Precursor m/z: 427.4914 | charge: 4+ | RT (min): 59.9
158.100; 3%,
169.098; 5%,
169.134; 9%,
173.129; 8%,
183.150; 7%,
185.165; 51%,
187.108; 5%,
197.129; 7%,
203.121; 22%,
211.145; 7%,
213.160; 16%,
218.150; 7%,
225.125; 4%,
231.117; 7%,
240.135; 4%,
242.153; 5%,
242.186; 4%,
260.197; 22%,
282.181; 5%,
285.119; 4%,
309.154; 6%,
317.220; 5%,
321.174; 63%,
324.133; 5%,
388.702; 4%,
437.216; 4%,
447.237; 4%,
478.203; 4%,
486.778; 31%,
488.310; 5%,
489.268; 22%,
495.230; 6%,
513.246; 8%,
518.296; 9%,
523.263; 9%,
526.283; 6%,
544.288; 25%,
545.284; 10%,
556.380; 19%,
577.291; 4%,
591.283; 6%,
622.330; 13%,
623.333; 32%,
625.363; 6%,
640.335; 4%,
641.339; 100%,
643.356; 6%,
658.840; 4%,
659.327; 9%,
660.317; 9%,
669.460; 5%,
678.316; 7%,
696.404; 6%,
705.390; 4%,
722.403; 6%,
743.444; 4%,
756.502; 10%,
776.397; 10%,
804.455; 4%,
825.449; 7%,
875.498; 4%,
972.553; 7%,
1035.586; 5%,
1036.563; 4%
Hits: {"LQSSQKPLEAHLDLK": "90%"}
Calculated monoisotopic mass: 1705.9363 Da
Precursor error: +0.1 ppm
Share of listed intensity explained: 13%
Bonds covered: 7 of 14
Assigned peaks:
158.100; 3% <unassigned>,
169.098; 5% <unassigned>,
169.134; 9% <unassigned>,
173.129; 8% <unassigned>,
183.150; 7% <unassigned>,
185.165; 51% <unassigned>,
187.108; 5% <unassigned>,
197.129; 7% <unassigned>,
203.121; 22% <unassigned>,
211.145; 7% <unassigned>,
213.160; 16% <unassigned>,
218.150; 7% <unassigned>,
225.125; 4% <b2-NH3>,
231.117; 7% <unassigned>,
240.135; 4% <unassigned>,
242.153; 5% <b2>,
242.186; 4% <y2-H2O>,
260.197; 22% <y2>,
282.181; 5% <unassigned>,
285.119; 4% <unassigned>,
309.154; 6% <unassigned>,
317.220; 5% <unassigned>,
321.174; 63% <unassigned>,
324.133; 5% <unassigned>,
388.702; 4% <unassigned>,
437.216; 4% <unassigned>,
447.237; 4% <unassigned>,
478.203; 4% <unassigned>,
486.778; 31% <unassigned>,
488.310; 5% <y4>,
489.268; 22% <y13+++>,
495.230; 6% <unassigned>,
513.246; 8% <unassigned>,
518.296; 9% <y9++>,
523.263; 9% <unassigned>,
526.283; 6% <unassigned>,
544.288; 25% <unassigned>,
545.284; 10% <unassigned>,
556.380; 19% <unassigned>,
577.291; 4% <unassigned>,
591.283; 6% <unassigned>,
622.330; 13% <unassigned>,
623.333; 32% <unassigned>,
625.363; 6% <y5>,
640.335; 4% <unassigned>,
641.339; 100% <unassigned>,
643.356; 6% <unassigned>,
658.840; 4% <unassigned>,
659.327; 9% <unassigned>,
660.317; 9% <unassigned>,
669.460; 5% <unassigned>,
678.316; 7% <unassigned>,
696.404; 6% <y6>,
705.390; 4% <unassigned>,
722.403; 6% <unassigned>,
743.444; 4% <unassigned>,
756.502; 10% <unassigned>,
776.397; 10% <unassigned>,
804.455; 4% <unassigned>,
825.449; 7% <y7>,
875.498; 4% <unassigned>,
972.553; 7% <unassigned>,
1035.586; 5% <y9>,
1036.563; 4% <unassigned>

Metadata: The sample was taken from Mus musculus. Digestion protease: trypsin. Peptides were fragmented with HCD and the spectra were recorded on Orbitrap Exploris 480.